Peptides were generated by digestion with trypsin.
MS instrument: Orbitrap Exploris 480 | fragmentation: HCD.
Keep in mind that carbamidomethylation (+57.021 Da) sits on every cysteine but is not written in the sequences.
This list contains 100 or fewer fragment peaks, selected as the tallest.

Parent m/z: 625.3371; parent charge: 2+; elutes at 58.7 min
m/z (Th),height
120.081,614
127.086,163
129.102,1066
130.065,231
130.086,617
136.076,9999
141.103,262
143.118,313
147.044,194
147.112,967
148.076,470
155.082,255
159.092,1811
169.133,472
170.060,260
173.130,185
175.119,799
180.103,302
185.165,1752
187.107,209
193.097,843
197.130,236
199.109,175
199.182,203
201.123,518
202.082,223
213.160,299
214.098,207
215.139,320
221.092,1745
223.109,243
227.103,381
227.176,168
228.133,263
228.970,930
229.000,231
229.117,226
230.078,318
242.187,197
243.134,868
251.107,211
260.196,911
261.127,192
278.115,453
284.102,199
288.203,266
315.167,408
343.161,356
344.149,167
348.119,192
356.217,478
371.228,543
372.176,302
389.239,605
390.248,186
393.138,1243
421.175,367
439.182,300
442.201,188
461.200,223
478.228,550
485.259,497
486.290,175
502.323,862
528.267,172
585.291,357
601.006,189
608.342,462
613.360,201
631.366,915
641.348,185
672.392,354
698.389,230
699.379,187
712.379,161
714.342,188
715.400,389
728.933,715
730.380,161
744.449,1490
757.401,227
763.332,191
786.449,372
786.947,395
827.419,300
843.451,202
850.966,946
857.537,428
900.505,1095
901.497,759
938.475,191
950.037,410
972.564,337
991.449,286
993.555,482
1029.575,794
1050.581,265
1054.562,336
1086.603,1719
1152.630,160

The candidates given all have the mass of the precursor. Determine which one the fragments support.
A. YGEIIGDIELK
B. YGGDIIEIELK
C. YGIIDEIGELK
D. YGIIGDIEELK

B

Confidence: secure
Peak assignments: 136.076 Imm-Y; 221.092 b2; 1086.603 y10; 744.449 y6; 393.138 b4; 129.102 y1-H2O; 147.112 y1; 631.366 y5; 260.196 y2; 243.134 IE internal; 502.323 y4; 193.097 a2; 1029.575 y9; 130.086 y1-NH3; 389.239 y3; 371.228 y3-H2O; 201.123 DI-CO internal; 485.259 IEIE internal; 356.217 IIE internal; 278.115 b3; 857.537 y7; 343.161 GGDI internal; 972.564 y8; 215.139 IE-CO internal; 230.078 GGD internal; 372.176 EIE internal; 229.117 DI internal; 199.182 II-CO internal; 613.360 y5-H2O; 242.187 y2-H2O; 227.176 II internal